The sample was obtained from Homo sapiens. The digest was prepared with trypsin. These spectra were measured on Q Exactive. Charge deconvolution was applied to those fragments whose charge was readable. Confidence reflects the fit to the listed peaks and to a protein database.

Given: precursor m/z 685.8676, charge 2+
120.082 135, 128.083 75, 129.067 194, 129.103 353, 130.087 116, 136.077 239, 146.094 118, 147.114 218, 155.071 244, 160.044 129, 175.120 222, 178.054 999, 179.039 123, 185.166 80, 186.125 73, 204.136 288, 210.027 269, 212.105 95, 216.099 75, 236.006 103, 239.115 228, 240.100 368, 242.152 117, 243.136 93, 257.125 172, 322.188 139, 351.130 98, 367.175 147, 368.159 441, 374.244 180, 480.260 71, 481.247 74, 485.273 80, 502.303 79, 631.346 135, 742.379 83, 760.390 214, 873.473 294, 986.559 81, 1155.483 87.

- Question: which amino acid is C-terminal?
  K (lysine).

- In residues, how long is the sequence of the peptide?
  Its length is 12 residues.

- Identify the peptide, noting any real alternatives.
  QQQILEEQGLGK (confident, 99%)

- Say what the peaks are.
  y1-18 (129.103), y1-17 (130.087), y1 (147.114), y2-18 (186.125), y2 (204.136), b2-18 (239.115), b2-17 (240.100), int QI (242.152), int LE (243.136), b2 (257.125), b3-18 (367.175), b3-17 (368.159), y4 (374.244), b4-18 (480.260), b4-17 (481.247), y5-17 (485.273), y5 (502.303), y6 (631.346), y7-18 (742.379), y7 (760.390), y8 (873.473), y9 (986.559)

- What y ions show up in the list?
  y1, y2, y4, y5, y6, y7, y8 and y9.

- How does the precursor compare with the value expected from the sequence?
  Expected m/z 685.8673; deviation +0.4 ppm.

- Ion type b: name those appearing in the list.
  b2.